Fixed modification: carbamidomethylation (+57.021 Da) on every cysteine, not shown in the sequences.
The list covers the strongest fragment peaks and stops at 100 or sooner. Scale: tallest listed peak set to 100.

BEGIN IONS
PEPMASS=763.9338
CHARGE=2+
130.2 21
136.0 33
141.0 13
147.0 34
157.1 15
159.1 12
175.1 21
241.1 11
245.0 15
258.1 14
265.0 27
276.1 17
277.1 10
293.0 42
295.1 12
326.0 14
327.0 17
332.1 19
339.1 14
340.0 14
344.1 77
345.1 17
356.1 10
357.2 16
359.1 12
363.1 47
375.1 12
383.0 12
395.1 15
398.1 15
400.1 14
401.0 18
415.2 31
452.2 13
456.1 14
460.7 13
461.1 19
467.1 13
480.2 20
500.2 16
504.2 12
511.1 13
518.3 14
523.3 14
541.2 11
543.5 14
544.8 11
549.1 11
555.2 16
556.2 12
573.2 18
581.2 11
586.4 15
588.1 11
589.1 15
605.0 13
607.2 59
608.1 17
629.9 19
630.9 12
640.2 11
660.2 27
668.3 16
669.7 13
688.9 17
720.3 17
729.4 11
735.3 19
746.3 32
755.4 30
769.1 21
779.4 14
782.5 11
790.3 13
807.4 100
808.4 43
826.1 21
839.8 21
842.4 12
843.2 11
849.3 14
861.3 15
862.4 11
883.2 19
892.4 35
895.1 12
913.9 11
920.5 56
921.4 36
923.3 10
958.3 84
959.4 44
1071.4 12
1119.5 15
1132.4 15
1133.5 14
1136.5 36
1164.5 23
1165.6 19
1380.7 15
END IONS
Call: RPLIPTELPFSEK [99%]
PTMs: none
Chemical formula: C71H115N17O20
Precursor error: +1.7 ppm
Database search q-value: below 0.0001
From protein: Phosphoenolpyruvate carboxylase (ppc, Q117S5)
Protein's organism: Trichodesmium erythraeum
Residues the ladder does not order: R1-I4, P5-T6, P9-F10
Annotation:
y1	147.0
y2-H2O	258.1
y2	276.1
a3	339.1
y3	363.1
b4	480.2
y5	607.2
y5 isotope	608.1
y6	720.3
b7	807.4
b7 isotope	808.4
y7	849.3
b8	920.5
b8 isotope	921.4
b10	1164.5
b10 isotope	1165.6
b12	1380.7

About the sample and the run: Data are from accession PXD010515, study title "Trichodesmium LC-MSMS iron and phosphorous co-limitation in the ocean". The sample analysed here came from Trichodesmium erythraeum IMS101. Experimental condition: strain: IMS101. Proteolytic enzyme: trypsin. The mass spectrometer was Orbitrap Fusion. Low-resolution MS/MS; allow 0.5 m/z on fragment masses.